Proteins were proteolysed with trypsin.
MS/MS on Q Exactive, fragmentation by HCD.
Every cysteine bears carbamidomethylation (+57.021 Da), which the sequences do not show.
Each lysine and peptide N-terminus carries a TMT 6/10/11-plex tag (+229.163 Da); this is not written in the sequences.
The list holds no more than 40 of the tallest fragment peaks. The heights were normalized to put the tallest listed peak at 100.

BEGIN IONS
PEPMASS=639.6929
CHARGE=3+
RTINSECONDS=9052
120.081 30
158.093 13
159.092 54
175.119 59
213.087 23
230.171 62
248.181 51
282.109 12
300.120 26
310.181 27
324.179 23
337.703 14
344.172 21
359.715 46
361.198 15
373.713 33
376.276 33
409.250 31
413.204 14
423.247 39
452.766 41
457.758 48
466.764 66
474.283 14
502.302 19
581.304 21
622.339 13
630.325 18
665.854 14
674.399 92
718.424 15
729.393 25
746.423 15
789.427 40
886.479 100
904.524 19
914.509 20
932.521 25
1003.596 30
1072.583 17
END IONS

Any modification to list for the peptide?
The answer is no.

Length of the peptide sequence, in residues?
Length: 14 residues.

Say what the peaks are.
175.119: y1 +R
361.198: y2 +W
474.283: y3 +L
674.399: y5 +SL
337.703: y5++
789.427: y6 +D
886.479: y7 +P
1072.583: y9 +SV
324.179: b3++ +RCT
746.423: b4 +V
373.713: b4++
423.247: b5++ +V
932.521: b6 +S
466.764: b6++
622.339: b9++ +VPD
665.854: b10++ +S
158.093: y1-NH3
344.172: y2-NH3
630.325: b3-NH3
729.393: b4-NH3
914.509: b6-H2O
457.758: b6-H2O++
718.424: a4
904.524: a6
213.087: PD internal
282.109: PDS-H2O internal
300.120: PDS internal
413.204: PDSL internal
159.092: Imm-W
230.171: intact tag

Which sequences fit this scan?
RCTVVSVPDSLLWR
Chance of being right: 99%

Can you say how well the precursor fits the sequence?
Theoretical m/z 639.6908; mass error +3.3 ppm.

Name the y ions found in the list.
y1, y2, y3, y5, y6, y7 and y9.

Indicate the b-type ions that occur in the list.
b3, b4, b5, b6, b9 and b10.